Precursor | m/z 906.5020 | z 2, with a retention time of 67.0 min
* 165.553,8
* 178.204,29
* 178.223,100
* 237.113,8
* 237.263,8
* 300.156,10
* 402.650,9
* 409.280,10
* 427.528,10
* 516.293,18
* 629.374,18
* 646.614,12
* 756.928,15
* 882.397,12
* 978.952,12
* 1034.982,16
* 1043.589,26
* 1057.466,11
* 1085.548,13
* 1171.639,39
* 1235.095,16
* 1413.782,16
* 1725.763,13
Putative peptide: EGIVK(+114.04)QDSLVINLNR (prob. 90%)
Mods: a diglycine remnant of ubiquitin on K5 | Calculated monoisotopic mass: 1810.9901 Da | Error: -0.4 ppm | Bonds covered: 6 of 14 | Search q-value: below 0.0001 | Protein's organism: Homo sapiens | Order taken from the database: E1-I3, D7-V10, N12-R15
Annotation: 300.16 b3, 516.29 y4, 629.37 y5, 756.93 y12^2+, 1043.59 y9, 1171.64 y10, 1413.78 y11

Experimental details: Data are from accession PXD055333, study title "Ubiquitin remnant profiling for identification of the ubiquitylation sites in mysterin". The origin of the sample is Homo sapiens. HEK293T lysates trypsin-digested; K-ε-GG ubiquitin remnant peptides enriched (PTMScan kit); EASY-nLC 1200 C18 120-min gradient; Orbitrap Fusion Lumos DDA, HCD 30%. Conditions of this sample: strain: HEK293T; material: cells; genotype: mysterin RING finger mutant (H4014N) overexpression; extract: K-ε-GG ubiquitin remnant peptide enrichment. Proteins were cut into peptides with trypsin. The spectra come from Orbitrap Fusion Lumos, and fragmentation was by HCD.